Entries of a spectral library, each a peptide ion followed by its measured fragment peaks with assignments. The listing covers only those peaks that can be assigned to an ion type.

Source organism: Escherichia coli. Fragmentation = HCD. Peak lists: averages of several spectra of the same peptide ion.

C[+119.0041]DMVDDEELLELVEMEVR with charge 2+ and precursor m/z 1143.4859
175.119	25	y1
195.026	6	a1
199.181	12	internal-LL-CO
213.160	7	internal-LV
227.176	35	internal-LL
247.075	6	internal-DM
274.188	29	y2
338.048	25	b2
403.231	15	y3
469.089	58	b3
489.146	7	internal-DDEE
534.272	31	y4
540.163	10	a4
568.159	25	b4
663.314	62	y5
683.183	12	b5
762.383	51	y6
798.213	8	b6
875.468	65	y7
927.253	10	b7
986.494	8	y8-H2O
1004.510	90	y8
1038.286	6	b8-H2O
1056.293	15	b8
1117.594	89	y9
1169.377	15	b9
1230.680	62	y10
1282.458	9	b10
1341.705	6	y11-H2O
1359.722	47	y11
1411.505	8	b11
1470.748	7	y12-H2O
1488.767	31	y12
1603.793	37	y13
1700.803	6	y14-H2O
1718.822	100	y14
1817.897	24	y15
Match confidence: firm

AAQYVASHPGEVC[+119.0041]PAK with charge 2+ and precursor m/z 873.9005
129.103	12	y1-H2O
130.087	8	y1-NH3
143.082	15	b2
147.113	16	y1
200.104	7	internal-AQ
218.151	7	y2
271.141	64	b3
315.204	44	y3
406.209	14	a4
434.204	36	b4
505.275	7	a5
533.273	17	b5
537.217	20	y4
604.311	9	b6
636.285	9	y5
657.305	8	y12^2+
738.835	12	y13^2+
794.356	14	y14-NH3^2+
800.406	12	a8
810.390	17	b8-H2O
822.349	10	y7
828.401	16	b8
919.403	100	y8
1056.461	24	y9
1111.516	9	b11
1143.495	38	y10
1210.581	9	b12
1214.532	71	y11
1313.601	35	y12
1476.666	20	y13
Match confidence: firm